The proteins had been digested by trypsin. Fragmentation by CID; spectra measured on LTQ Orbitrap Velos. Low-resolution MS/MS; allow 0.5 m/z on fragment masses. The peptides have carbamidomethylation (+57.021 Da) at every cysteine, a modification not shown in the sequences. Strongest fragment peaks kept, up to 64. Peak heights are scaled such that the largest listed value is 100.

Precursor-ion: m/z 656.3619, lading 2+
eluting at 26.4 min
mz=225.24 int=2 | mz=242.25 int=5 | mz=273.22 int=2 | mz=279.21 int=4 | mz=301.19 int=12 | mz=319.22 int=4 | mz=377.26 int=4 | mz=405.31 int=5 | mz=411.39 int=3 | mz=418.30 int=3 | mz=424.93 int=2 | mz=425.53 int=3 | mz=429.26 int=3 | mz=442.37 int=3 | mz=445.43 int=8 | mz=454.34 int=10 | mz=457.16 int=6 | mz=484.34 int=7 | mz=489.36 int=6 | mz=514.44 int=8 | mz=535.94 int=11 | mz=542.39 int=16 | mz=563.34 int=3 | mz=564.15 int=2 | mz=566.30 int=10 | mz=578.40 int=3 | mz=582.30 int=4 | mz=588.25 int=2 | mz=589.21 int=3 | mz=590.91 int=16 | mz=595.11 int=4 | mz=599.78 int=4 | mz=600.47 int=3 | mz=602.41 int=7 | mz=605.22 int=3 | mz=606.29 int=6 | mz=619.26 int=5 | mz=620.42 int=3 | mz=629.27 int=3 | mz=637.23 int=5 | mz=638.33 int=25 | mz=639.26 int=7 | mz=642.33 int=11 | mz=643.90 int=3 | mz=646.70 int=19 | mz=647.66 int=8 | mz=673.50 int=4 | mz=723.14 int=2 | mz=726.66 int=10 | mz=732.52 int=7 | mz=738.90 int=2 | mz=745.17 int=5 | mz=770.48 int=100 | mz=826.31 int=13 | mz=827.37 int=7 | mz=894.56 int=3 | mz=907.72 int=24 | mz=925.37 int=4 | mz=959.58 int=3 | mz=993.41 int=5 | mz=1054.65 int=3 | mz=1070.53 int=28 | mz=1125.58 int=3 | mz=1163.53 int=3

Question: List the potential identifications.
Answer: IQYHPALAVGSR
Est. probability: 99%

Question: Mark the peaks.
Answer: 319.22 y3, 418.30 y4, 489.36 y5, 602.41 y6, 673.50 y7, 770.48 y8, 907.72 y9, 454.34 y9(2+), 1070.53 y10, 535.94 y10(2+), 242.25 b2, 405.31 b3, 542.39 b4, 894.56 b8, 301.19 y3-18, 590.91 y11-18(2+), 225.24 b2-17, 377.26 a3, 514.44 a4